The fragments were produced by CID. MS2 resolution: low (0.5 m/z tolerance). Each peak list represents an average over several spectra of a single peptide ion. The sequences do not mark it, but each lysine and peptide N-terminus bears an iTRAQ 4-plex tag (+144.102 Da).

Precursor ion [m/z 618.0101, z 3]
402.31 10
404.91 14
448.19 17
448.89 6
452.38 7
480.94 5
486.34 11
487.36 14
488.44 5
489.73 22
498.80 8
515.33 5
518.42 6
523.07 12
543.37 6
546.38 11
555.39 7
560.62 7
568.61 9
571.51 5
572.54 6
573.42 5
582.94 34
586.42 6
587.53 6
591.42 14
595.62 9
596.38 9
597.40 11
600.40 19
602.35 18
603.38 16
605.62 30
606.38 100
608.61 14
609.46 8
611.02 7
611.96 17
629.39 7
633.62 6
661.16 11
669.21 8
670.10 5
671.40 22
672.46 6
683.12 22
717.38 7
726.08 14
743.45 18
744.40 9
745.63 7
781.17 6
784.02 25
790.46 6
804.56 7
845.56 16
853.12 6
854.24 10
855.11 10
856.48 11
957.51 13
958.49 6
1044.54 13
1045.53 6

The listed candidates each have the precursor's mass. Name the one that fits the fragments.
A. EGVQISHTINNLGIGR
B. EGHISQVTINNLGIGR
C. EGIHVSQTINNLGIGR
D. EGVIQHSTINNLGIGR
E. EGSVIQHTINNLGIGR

Candidate D: EGVIQHSTINNLGIGR. Totals of matched b and y ions: 14 for A, 12 for B, 14 for C, 18 for D and 12 for E.

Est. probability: 0.99
Peak identities: y4 = 402.31; b6 2+ = 404.91; b7 2+ = 448.19; b8 2+ = 498.80; y5 = 515.33; y10 2+ = 523.07; b4 = 543.37; b9-H2O 2+ = 546.38; b9 2+ = 555.39; y11 2+ = 591.42; y6 = 629.39; b11 2+ = 669.21; b5 = 671.40; b5 isotope = 672.46; b12 2+ = 726.08; y7 = 743.45; y7 isotope = 744.40; y8 = 856.48; y9 = 957.51; y9 isotope = 958.49; y10 = 1044.54; y10 isotope = 1045.53